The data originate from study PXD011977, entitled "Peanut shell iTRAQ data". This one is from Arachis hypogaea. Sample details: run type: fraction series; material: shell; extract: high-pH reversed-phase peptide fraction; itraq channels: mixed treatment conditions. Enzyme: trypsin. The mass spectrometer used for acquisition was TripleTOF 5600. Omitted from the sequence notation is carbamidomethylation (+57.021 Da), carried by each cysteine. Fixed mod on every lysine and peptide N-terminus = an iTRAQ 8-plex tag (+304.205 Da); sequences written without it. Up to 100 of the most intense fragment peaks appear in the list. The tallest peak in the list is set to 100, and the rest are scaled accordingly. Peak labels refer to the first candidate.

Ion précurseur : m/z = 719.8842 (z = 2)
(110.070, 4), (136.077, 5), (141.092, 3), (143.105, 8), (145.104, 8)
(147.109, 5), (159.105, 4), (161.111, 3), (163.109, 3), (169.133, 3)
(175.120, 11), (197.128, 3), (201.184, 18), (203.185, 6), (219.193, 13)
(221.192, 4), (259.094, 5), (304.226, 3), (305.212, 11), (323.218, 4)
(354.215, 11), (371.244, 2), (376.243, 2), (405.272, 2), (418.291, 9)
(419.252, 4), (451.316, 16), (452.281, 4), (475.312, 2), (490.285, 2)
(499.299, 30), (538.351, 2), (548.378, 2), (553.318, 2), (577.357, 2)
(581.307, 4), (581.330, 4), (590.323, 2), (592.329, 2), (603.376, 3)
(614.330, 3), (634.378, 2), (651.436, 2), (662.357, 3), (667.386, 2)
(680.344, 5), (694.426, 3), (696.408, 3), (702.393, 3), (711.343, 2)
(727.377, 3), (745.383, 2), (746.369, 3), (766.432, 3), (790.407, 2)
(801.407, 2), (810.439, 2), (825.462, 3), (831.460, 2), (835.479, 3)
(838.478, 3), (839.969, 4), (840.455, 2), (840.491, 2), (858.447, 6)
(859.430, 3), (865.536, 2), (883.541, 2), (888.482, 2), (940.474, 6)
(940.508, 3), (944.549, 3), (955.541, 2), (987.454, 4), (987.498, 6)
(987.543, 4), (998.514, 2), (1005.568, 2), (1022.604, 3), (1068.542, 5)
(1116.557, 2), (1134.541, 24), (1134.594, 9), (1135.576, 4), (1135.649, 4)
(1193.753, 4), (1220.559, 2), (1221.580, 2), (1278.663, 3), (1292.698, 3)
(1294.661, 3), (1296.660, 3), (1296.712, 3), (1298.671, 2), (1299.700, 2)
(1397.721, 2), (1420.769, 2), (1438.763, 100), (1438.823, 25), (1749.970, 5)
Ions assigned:
175.120  y1 +R
371.244  y3 +PV
499.299  y5 +GA
614.330  y6 +D
745.383  y7 +M
858.447  y8 +L
987.498  y9 +E
452.281  b1 +F
581.330  b2 +E
825.462  b4 +LM
940.474  b5 +D
1068.542  b7 +GA
354.215  y3-NH3
840.455  y8-H2O
553.318  a2
305.212  tag ion
Candidate: FELMDGAPVR
ID confidence: firm, 99%
Elemental formula: C57[13C]7H103N16[15N]O18S
Intensity explained: 20%
Bond coverage: 7 of 9
Neutral mass: 1437.754 Da